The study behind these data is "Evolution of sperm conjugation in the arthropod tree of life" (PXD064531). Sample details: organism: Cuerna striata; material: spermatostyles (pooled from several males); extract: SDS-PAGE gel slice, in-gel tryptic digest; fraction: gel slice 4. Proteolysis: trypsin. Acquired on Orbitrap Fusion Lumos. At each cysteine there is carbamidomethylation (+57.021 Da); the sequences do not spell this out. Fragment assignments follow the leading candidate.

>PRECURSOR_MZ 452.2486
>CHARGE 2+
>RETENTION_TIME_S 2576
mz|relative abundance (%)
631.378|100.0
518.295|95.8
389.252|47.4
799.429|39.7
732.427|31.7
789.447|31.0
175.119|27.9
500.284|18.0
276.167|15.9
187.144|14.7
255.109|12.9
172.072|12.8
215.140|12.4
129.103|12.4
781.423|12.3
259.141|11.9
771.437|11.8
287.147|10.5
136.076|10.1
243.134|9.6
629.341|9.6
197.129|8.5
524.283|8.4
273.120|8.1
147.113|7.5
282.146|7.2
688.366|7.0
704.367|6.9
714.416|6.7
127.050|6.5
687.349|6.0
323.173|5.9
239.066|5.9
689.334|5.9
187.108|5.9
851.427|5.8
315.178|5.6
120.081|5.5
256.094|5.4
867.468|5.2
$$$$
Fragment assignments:
ion	m/z
y1 +R	175.119
y2 +T	276.167
y3 +I	389.252
y4 +E	518.295
y5 +L	631.378
y6 +T	732.427
y7 +G	789.447
b2 +NG	172.072
b3 +T	273.120
y2-NH3	259.141
y4-H2O	500.284
y6-H2O	714.416
y7-H2O	771.437
b3-H2O	255.109
b3-NH3	256.094
int. TL-CO	187.144
int. TL-H2O	197.129
int. TL	215.140
int. LE	243.134
Leading candidate: NGTLEITR - confident, 99%
Mods: none
Elemental formula: C37H66N12O14
Error: +0.6 ppm
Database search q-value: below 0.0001
From protein: EF-hand domain-containing protein (g.34039, A0A1B6FCQ7)
Location: 149-156
Order taken from the database: none